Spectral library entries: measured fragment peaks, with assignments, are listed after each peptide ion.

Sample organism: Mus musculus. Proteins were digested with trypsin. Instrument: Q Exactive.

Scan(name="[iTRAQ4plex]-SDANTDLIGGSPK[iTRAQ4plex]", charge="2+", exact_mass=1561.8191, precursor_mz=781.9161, mz=[110.07, 145.11, 163.12, 175.12, 188.15, 204.15, 216.10, 216.15, 228.18, 232.14, 244.16, 274.19, 275.18, 291.21, 301.20, 329.16, 331.12, 347.17, 363.21, 370.26, 387.27, 388.27, 390.21, 418.20, 434.25, 444.21, 457.29, 475.30, 487.22, 504.25, 514.31, 532.25, 532.32, 543.29, 549.28, 550.28, 551.28, 571.33, 589.27, 589.34, 605.30, 615.28, 633.29, 665.31, 666.31, 684.42, 702.43, 713.28, 730.31, 731.30, 747.32, 748.32, 773.41, 797.50, 815.51, 833.41, 843.39, 844.38, 861.41, 930.54, 974.49, 1307.53, 1418.72, 1420.62], intensity=[2, 19, 2, 6, 3, 6, 3, 4, 6, 9, 2, 7, 5, 28, 4, 2, 3, 38, 2, 2, 4, 100, 4, 16, 2, 2, 3, 9, 2, 4, 3, 22, 8, 2, 2, 4, 6, 5, 2, 36, 2, 5, 6, 3, 11, 3, 12, 2, 8, 10, 2, 60, 2, 2, 6, 4, 2, 3, 18, 3, 3, 3, 3, 2], ion=["", "cleaved tag", "", "", "", "a1", "int. NT", "", "", "b1", "", "y1-NH3", "", "y1", "", "b2-H2O", "int. NTD", "b2", "", "y2-H2O", "", "y2", "a3", "b3", "", "int. NTDL", "y3-H2O", "y3", "", "a4", "y4-H2O", "b4", "y4", "", "", "", "", "y5-H2O", "", "y5", "a5", "b5-H2O", "b5", "", "", "y6-H2O", "y6", "", "b6-H2O", "b6-NH3", "", "b6", "prec-NH3(2+)", "y7-H2O", "y7", "a7", "b7-H2O", "b7-NH3", "b7", "y8", "b8", "", "", ""])
Probability correct: 99%

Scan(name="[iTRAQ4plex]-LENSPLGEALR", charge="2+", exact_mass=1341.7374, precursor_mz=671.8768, mz=[110.07, 120.08, 126.06, 130.07, 136.08, 138.05, 145.11, 145.11, 158.09, 159.09, 163.12, 167.08, 175.12, 185.09, 188.15, 213.09, 216.15, 228.18, 230.20, 258.19, 259.15, 271.18, 273.17, 276.13, 282.11, 288.20, 291.21, 300.12, 315.21, 359.15, 359.24, 372.24, 374.16, 387.24, 388.27, 404.30, 445.29, 460.22, 473.29, 501.28, 545.30, 554.34, 560.32, 570.30, 572.32, 582.35, 588.31, 614.32, 662.87, 663.37, 717.30, 738.41, 755.44, 768.43, 842.47, 879.46, 956.52, 1067.55, 1068.54, 1085.56, 1096.53, 1181.62, 1197.62, 1198.64], intensity=[25, 29, 7, 7, 26, 10, 66, 7, 13, 21, 10, 8, 78, 26, 7, 15, 11, 7, 12, 21, 22, 9, 9, 7, 27, 8, 82, 17, 10, 13, 29, 14, 16, 11, 62, 14, 96, 11, 12, 63, 15, 8, 10, 12, 37, 41, 18, 7, 7, 15, 10, 8, 59, 14, 37, 7, 47, 9, 9, 66, 10, 8, 8, 100], ion=["", "", "", "", "", "", "cleaved tag", "", "y1-NH3", "", "", "", "y1", "", "", "", "", "", "a1", "b1", "", "y2-NH3", "", "", "", "y2", "", "", "", "", "y3", "", "", "b2", "", "", "", "", "a3", "b3", "y5", "", "a4", "b4-H2O", "", "", "b4", "", "prec-H2O(2+)", "prec-NH3(2+)", "", "y7-NH3", "y7", "", "y8", "", "y9", "y10-H2O", "y10-NH3", "y10", "", "", "", ""])
Probability correct: 99%

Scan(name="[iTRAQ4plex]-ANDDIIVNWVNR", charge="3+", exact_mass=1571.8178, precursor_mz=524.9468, mz=[120.08, 130.07, 136.08, 145.11, 158.09, 159.09, 171.12, 175.12, 185.16, 188.15, 197.09, 214.12, 216.15, 234.15, 244.18, 255.11, 258.16, 272.14, 273.13, 279.14, 284.10, 289.16, 291.17, 291.21, 301.13, 327.65, 330.19, 336.17, 345.23, 347.22, 348.20, 354.18, 355.18, 371.20, 383.17, 388.23, 400.20, 445.22, 458.31, 462.24, 542.23, 543.22, 557.28, 558.24, 559.24, 560.24, 574.31, 587.35, 645.33, 654.30, 671.33, 673.33, 688.35, 699.32, 700.43, 752.38, 770.39, 786.41, 787.42, 798.39, 846.43, 883.48, 885.47, 900.50], intensity=[3, 2, 2, 3, 2, 10, 8, 11, 3, 1, 1, 4, 2, 4, 1, 2, 2, 7, 5, 1, 2, 6, 4, 4, 4, 2, 2, 1, 2, 1, 1, 1, 1, 3, 1, 15, 6, 16, 2, 1, 1, 1, 2, 4, 5, 100, 17, 6, 6, 1, 11, 51, 36, 3, 1, 1, 7, 13, 31, 1, 1, 2, 1, 5], ion=["", "", "", "cleaved tag", "y1-NH3", "imm. W", "", "y1", "", "a1", "", "int. VN", "b1", "", "", "", "", "y2-NH3", "int. NW-CO", "y4-NH3(2+)", "", "y2", "", "", "int. NW", "", "b2", "y5-NH3(2+)", "", "", "", "", "", "y3-NH3", "", "y3", "int. VNW", "b3", "", "", "b4-H2O", "b4-NH3", "y4-NH3", "", "", "b4", "y4", "", "a5", "", "y5-NH3", "b5", "y5", "", "", "", "y6-NH3", "b6", "y6", "", "", "y7-NH3", "b7", "y7"])
Probability correct: 99%

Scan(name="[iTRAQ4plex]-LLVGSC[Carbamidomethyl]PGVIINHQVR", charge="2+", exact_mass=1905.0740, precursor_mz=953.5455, mz=[110.07, 133.04, 145.11, 155.08, 175.12, 226.15, 230.20, 252.11, 254.15, 258.19, 266.12, 274.19, 339.24, 343.28, 347.18, 363.14, 365.19, 367.23, 371.28, 380.17, 382.22, 385.22, 402.25, 414.18, 442.35, 470.35, 479.23, 480.32, 493.25, 522.28, 527.37, 539.30, 592.32, 596.39, 606.33, 614.40, 619.29, 636.32, 653.35, 665.41, 703.43, 731.42, 746.43, 748.45, 749.41, 756.42, 766.43, 772.41, 774.43, 836.41, 859.48, 879.52, 958.55, 978.59, 1035.61, 1115.63, 1132.66, 1292.69, 1379.72, 1419.72, 1436.74, 1535.81, 1648.90, 1761.98], intensity=[8, 5, 68, 5, 18, 5, 38, 16, 17, 100, 13, 8, 6, 14, 5, 6, 12, 15, 79, 11, 5, 5, 12, 5, 20, 34, 6, 5, 7, 12, 19, 20, 5, 17, 5, 9, 7, 15, 15, 5, 4, 9, 6, 5, 5, 6, 15, 5, 5, 4, 10, 17, 5, 5, 10, 12, 72, 14, 11, 8, 40, 17, 12, 6], ion=["imm. H", "imm. C(cam)", "cleaved tag", "int. PG", "y1", "", "a1", "int. NH", "int. PGV", "b1", "int. HQ", "y2", "", "a2", "", "", "int. INH", "int. PGVI", "b2", "int. NHQ", "", "y3-NH3", "y3", "int. C[Carbamidomethyl]PGV", "a3", "b3", "int. NHQV", "int. PGVII", "int. INHQ", "y4-NH3", "b4", "y4", "", "b5-H2O", "", "b5", "", "y5-NH3", "y5", "", "", "", "a6", "", "y6-NH3", "b6-H2O", "y6", "", "b6", "", "", "y7", "", "y8", "y9", "y10-NH3", "y10", "y11", "y12", "y13-NH3", "y13", "y14", "y15", ""])
Probability correct: 99%

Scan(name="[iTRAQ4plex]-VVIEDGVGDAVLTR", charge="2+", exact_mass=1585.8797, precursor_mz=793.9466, mz=[102.06, 110.07, 112.09, 120.08, 132.07, 136.08, 145.11, 145.11, 155.08, 158.09, 159.09, 175.12, 190.07, 200.11, 201.11, 213.09, 216.18, 240.10, 244.09, 244.18, 258.11, 259.14, 261.11, 268.17, 272.14, 276.17, 278.14, 291.21, 315.25, 318.13, 342.13, 343.16, 343.21, 343.25, 372.22, 383.15, 388.27, 389.17, 428.33, 456.33, 559.36, 565.31, 585.37, 593.26, 647.33, 648.33, 700.40, 731.41, 757.42, 819.38, 820.38, 821.38, 887.49, 925.43, 935.40, 936.41, 1002.52, 1049.49, 1113.55, 1131.56, 1197.56, 1244.65, 1343.72, 1442.79], intensity=[11, 9, 7, 13, 18, 24, 55, 15, 17, 11, 10, 65, 14, 8, 10, 16, 23, 10, 7, 65, 9, 11, 31, 7, 9, 9, 19, 29, 8, 10, 8, 8, 7, 72, 10, 10, 67, 15, 13, 22, 96, 9, 12, 16, 24, 34, 12, 15, 10, 13, 21, 22, 100, 10, 11, 16, 38, 16, 12, 43, 14, 42, 36, 25], ion=["imm. E", "", "imm. R-NH3", "", "", "", "cleaved tag", "", "", "y1-NH3", "", "y1", "", "", "", "", "a1", "", "int. GDA", "b1", "", "y2-NH3", "", "", "", "y2", "", "", "a2", "", "", "int. VGDA", "", "b2", "y3-NH3", "", "", "", "a3", "b3", "y5", "", "b4", "", "", "", "b5", "y7", "b6", "", "", "", "y9", "", "", "", "y10", "", "y11-H2O", "y11", "", "y12", "y13", ""])
Probability correct: 99%

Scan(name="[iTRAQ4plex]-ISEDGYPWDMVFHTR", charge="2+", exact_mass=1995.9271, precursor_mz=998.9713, mz=[110.07, 120.08, 127.13, 131.84, 136.07, 138.05, 141.93, 145.11, 158.09, 163.12, 169.13, 175.12, 178.21, 188.15, 195.09, 199.11, 200.60, 202.13, 216.15, 228.18, 230.20, 238.12, 239.11, 256.14, 258.19, 284.14, 285.13, 291.21, 325.19, 329.23, 335.18, 345.22, 359.24, 362.25, 386.25, 396.20, 399.17, 412.27, 413.23, 430.28, 432.88, 449.22, 456.25, 474.27, 511.34, 530.21, 543.26, 560.29, 589.29, 629.27, 639.71, 643.04, 646.32, 773.38, 781.38, 790.40, 809.39, 1037.26, 1059.50, 1091.51, 1171.54, 1188.56, 1207.52, 1408.65], intensity=[45, 17, 6, 7, 24, 14, 7, 100, 10, 8, 11, 69, 11, 8, 8, 8, 7, 7, 21, 8, 23, 8, 10, 12, 36, 12, 30, 39, 9, 16, 10, 11, 16, 58, 19, 13, 62, 58, 17, 23, 9, 8, 8, 26, 13, 18, 9, 15, 59, 10, 9, 8, 63, 16, 45, 85, 13, 11, 9, 13, 13, 66, 13, 20], ion=["imm. H", "imm. F", "", "", "imm. Y", "", "", "cleaved tag", "y1-NH3", "", "", "y1", "", "", "", "", "", "", "", "", "a1", "", "int. HT", "int. PW-CO", "b1", "int. PW", "int. FH", "", "", "", "", "b2", "", "", "", "y3-NH3", "int. PWD", "", "y3", "", "", "", "b3-H2O", "b3", "", "int. PWDM", "y4-NH3", "y4", "b4", "int. PWDMV", "", "", "b5", "y6-NH3", "a6", "y6", "b6", "", "", "y8", "y9-NH3", "y9", "", "y11"])
Probability correct: 99%